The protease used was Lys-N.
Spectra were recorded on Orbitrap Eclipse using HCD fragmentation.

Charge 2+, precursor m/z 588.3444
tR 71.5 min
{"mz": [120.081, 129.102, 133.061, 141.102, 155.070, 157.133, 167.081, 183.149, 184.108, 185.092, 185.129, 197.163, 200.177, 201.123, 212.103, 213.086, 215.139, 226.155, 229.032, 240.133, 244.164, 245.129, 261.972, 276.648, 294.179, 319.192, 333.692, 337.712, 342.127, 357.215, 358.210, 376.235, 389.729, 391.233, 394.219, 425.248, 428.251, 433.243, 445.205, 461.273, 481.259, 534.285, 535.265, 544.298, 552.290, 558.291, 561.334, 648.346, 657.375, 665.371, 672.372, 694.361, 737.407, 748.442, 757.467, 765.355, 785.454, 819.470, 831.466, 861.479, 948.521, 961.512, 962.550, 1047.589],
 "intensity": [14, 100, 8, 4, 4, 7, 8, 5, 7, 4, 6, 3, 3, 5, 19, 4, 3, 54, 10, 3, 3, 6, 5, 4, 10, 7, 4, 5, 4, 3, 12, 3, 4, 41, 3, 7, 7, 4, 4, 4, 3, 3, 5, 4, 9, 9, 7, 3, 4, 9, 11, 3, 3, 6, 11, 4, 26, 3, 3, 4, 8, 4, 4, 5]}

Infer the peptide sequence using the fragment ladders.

Precursor m/z 588.3444 at 2+ works out to 1174.674 Da neutral mass.

y series, C-terminal residue first, counted from water plus a proton (19.018):
y2 294.179: +275.161 = possibly F + K (order not shown)
y3 391.233: +97.054 = P
y? 748.442: +357.209 = an open gap
y? 819.470: +71.028 = A
y? 948.521: +129.051 = E
y? 1047.589: +99.068 = V
From the last y ion to the intact peptide (MH+): 128.09 = K

We read the b series from the N-terminus, starting from a proton (1.007):
b? 357.215: +356.208 = an open gap
b? 428.251: +71.036 = A
b? 672.372: +244.121 = possibly F + P, or L/I + M (order not shown)
b? 785.454: +113.082 = L/I
MH+ minus water minus the last b ion: 372.22 = an open gap

Reading, N- to C-terminus: KVEA[244.121]LP[275.161] (unresolved stretches are given as masses). Each L may be isoleucine.

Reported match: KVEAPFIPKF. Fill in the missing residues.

PF accounts for the 244.121 gap (calc. 244.121).
KF accounts for the 275.161 gap (calc. 275.163).
Whole peptide: calculated 1174.675 Da, measured 1174.674.

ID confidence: very high, 99%
Peak identities: 120.081 = imm(F), 200.177 = a(2), 294.179 = y(2), 357.215 = b(3), 358.210 = int(PFI), 391.233 = y(3), 428.251 = b(4), 433.243 = b(8)-NH3^2, 445.205 = int(EAPF), 672.372 = b(6), 748.442 = y(6), 785.454 = b(7), 819.470 = y(7), 948.521 = y(8), 1047.589 = y(9)